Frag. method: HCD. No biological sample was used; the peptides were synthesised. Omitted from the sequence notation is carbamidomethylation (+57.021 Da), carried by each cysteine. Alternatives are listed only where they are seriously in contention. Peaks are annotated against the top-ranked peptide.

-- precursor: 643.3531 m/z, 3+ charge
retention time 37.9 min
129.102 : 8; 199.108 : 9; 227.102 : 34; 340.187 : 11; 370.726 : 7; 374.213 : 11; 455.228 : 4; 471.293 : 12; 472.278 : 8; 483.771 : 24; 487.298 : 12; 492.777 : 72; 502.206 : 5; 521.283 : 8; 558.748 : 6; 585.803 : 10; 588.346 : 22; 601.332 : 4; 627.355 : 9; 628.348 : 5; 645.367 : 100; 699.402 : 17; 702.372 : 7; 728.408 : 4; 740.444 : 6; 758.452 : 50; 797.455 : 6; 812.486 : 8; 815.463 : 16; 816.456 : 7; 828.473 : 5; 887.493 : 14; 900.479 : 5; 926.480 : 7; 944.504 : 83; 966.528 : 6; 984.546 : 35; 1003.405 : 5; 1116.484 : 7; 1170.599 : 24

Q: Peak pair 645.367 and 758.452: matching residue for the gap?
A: The difference is 113.085, which corresponds to leucine or isoleucine (L/I), residue mass 113.084.

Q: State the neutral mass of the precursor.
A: By the relation M = (m/z − 1.00728) × 3, M is 1927.037 Da.

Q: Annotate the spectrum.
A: int(EP-CO) 199.108, int(EP) 227.102, int(LEP) 340.187, y7-H2O^2 370.726, y3 374.213, b6-H2O 455.228, int(KTLE) 472.278, y9-H2O^2 483.771, y4 487.298, y9^2 492.777, b11^2 521.283, b12^2 585.803, y5 588.346, b7 601.332, y6-H2O 627.355, y6 645.367, b8 702.372, y13^2 728.408, y7-H2O 740.444, y7 758.452, b9-H2O 797.455, b9 815.463, y15^2 828.473, y8 887.493, b10 944.504, y9-H2O 966.528, y9 984.546, b12 1170.599

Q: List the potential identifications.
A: AGGSSLKTLEPELGTLQAR
Reliability: 99%

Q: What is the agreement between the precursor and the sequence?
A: Referenced to the computed m/z of 643.3531, the error is 0.0 ppm.

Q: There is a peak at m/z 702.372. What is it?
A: m/z 702.372: b8, the first 8 residues (AGGSSLKT), charge 1+.

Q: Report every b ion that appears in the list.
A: b7, b8, b9, b10, b11 and b12.